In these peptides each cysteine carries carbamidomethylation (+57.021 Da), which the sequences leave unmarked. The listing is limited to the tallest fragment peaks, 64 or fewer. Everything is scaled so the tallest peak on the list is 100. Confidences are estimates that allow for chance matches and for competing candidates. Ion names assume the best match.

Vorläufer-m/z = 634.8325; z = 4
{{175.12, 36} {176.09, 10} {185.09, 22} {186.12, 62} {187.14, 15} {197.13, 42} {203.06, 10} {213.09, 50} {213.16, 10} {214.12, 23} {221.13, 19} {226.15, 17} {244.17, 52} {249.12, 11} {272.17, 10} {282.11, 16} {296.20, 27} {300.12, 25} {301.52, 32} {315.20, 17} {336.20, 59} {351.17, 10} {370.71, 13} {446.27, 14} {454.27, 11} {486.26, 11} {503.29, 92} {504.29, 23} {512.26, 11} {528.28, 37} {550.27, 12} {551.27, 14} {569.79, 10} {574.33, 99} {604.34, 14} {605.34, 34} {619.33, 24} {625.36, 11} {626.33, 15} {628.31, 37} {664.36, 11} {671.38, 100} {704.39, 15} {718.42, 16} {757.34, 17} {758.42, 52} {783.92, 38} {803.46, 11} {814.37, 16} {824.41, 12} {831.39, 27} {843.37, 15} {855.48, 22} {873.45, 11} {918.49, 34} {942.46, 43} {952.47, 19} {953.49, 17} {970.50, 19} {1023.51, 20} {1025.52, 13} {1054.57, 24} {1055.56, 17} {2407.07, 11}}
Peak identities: y1 +R = 175.12, y4 +SAL = 446.27, y5 +G = 503.29, y6 +A = 574.33, y7 +P = 671.38, y7²⁺ = 336.20, y8 +S = 758.42, y9 +D = 873.45, y10 +P = 970.50, b6 = 628.31, b7 +E = 757.34, b8 +G = 814.37, b9 +K = 942.46, b11²⁺ +PV = 569.79, b12²⁺ +V = 619.33, b15²⁺ +LTD = 783.92, y8-H2O²⁺ = 370.71, y10-H2O = 952.47, SP internal = 185.09, GK internal = 186.12, PV internal = 197.13, DP internal = 213.09, VL internal = 213.16, KP internal = 226.15, PDS-H2O internal = 282.11, PVV internal = 296.20, PDS internal = 300.12, PVVLTD internal = 625.36
Putative IDs:
1. LREGGDEGKPVVLTDPDSPAGSALR (99%)
Calculated mass: 2535.2929 Da
Error: +3.2 ppm
Observed mass: 2535.301 Da
Order taken from the database: L1-D6, P10-V11, L13-D15, S22-L24

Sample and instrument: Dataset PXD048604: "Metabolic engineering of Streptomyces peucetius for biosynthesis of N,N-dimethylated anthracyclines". Material from Streptomyces peucetius subsp. caesius was analysed. The sample was digested using trypsin. Fragmentation by HCD; spectra measured on Q Exactive HF.